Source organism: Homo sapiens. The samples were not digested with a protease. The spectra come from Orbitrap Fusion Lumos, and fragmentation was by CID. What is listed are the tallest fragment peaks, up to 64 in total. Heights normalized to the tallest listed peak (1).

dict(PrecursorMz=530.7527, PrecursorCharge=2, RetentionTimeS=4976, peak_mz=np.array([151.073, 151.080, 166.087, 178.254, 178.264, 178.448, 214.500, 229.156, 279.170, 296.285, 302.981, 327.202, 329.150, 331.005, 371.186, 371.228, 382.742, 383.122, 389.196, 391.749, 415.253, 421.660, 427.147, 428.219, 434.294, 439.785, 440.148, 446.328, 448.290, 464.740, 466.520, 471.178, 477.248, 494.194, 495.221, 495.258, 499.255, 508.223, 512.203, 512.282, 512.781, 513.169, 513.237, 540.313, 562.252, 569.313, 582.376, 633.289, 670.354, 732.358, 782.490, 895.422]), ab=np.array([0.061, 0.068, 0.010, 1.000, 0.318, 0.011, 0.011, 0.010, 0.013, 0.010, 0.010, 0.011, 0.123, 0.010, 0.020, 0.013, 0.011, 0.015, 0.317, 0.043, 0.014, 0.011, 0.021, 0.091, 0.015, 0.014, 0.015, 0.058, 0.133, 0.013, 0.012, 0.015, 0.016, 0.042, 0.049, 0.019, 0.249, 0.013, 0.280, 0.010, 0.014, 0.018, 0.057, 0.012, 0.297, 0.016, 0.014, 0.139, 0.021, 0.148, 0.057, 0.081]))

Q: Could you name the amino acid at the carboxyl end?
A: F, that is, phenylalanine.

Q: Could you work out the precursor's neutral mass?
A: Using (m/z − 1.00728) × 2, the mass is 1059.491 Da.

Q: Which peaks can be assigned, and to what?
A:
y1 166.09
y2 329.15
y3 428.22
y4 499.26
b5 562.25
b6 633.29
b7 732.36
b8 895.42

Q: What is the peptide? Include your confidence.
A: AFEDVAVYF
Confidence in the match: 99%

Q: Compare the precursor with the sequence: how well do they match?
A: The m/z should be 530.7529 in theory, so the error is -0.4 ppm.

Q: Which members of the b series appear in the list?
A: b5, b6, b7 and b8.

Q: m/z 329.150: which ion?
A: The signal at m/z 329.150 corresponds to y2, namely the last 2 residues (YF), charge 1+.